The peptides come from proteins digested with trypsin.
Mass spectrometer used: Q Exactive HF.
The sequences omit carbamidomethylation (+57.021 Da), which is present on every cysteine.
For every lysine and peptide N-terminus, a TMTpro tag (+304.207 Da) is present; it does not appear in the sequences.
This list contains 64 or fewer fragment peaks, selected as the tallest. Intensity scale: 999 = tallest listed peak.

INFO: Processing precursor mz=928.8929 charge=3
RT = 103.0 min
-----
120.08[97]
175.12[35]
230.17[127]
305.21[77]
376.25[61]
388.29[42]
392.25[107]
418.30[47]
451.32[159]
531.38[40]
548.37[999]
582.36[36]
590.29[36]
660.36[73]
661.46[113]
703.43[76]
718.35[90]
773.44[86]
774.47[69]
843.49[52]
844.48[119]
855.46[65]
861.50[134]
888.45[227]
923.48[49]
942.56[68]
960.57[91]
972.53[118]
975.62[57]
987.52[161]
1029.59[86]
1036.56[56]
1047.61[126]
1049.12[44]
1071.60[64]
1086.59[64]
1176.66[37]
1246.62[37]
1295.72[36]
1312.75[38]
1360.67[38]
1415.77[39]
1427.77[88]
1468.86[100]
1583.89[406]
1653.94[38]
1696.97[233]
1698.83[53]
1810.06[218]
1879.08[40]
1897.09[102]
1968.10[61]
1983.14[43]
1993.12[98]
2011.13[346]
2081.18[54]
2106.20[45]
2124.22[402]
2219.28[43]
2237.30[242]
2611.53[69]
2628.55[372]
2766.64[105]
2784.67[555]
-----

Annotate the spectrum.
y1 +K	451.32
y2 +P	548.37
y3 +I	661.46
y6 +SNL	975.62
b1 +A	376.25
b7	923.48
b8 +L	1036.56
b9 +K	1468.86
b10 +D	1583.89
b11 +I	1696.97
b12 +L	1810.06
b13 +S	1897.09
b14 +N	2011.13
b15 +L	2124.22
b16 +I	2237.30
b13-H2O	1879.08
b14-H2O	1993.12
b15-H2O	2106.20
b16-H2O	2219.28
a14	1983.14
parent	2784.67
whole tag	305.21

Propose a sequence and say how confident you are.
1. ASASSTNLKDILSNLIPK: high

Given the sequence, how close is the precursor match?
The theoretical value, m/z 928.8932, yields a relative error of -0.3 ppm.

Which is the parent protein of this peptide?
Citrate synthase, mitochondrial (Cs, Q8VHF5), residues 26 to 43; number of other genes with the same peptide: 1.